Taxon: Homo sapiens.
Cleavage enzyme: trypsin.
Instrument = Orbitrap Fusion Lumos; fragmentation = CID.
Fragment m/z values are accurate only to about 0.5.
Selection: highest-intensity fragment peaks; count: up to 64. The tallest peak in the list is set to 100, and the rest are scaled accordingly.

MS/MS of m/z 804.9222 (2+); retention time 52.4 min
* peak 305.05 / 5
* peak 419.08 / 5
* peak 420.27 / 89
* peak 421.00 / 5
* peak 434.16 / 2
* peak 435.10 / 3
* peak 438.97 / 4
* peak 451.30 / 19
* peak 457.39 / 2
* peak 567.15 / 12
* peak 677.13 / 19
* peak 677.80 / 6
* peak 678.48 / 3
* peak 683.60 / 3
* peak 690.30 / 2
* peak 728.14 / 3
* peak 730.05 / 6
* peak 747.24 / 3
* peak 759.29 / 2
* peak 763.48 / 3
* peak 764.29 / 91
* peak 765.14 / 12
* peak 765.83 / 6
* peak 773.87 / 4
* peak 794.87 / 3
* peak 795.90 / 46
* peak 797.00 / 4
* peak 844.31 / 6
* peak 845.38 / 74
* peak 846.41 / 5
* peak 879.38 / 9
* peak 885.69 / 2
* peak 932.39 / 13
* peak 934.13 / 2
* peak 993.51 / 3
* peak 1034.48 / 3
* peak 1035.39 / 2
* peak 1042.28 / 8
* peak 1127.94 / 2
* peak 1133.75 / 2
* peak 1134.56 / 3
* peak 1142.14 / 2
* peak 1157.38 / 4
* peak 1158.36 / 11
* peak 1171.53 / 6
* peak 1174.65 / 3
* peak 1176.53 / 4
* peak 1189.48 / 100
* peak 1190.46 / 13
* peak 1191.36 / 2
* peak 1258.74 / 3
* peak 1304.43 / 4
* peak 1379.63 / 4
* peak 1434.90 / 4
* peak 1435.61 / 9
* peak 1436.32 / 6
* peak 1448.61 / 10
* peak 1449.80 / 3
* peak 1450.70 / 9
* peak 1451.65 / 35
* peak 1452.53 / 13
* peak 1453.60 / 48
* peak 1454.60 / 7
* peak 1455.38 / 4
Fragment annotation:
- y1+ +K[+304.2071], 451.30
- y3+ +PE, 677.13
- y4+ +S, 764.29
- y5+ +D, 879.38
- y6+ +Y, 1042.28
- y7+ +F, 1189.48
- b1+ +[+304.2071]-N[+0.9840], 420.27
- b2+ +F, 567.15
- b4+ +YD, 845.38
- b5+ +S, 932.39
- b7+ +PE, 1158.36
- y1-NH3+, 434.16
- y4-NH3+, 747.24
- y7-H2O+, 1171.53
- precursor-H2O++, 795.90
- y4+ isotope, 765.14
- b4+ isotope, 846.41
- y7+ isotope, 1190.46
Sequence: [+304.2071]-N[+0.9840]FYDSPEK[+304.2071], very high, 98%
Modified residues: a TMTpro tag on the N-terminus, deamidation on N1 and a TMTpro tag on K8; Mass error: -1.9 ppm; Intensity explained: 66%; Source protein: NADH dehydrogenase [ubiquinone] 1 beta subcomplex subunit 5, mitochondrial (NDUFB5, O43674); Precursor neutral mass: 1607.830 Da; Order taken from the database: P6-E7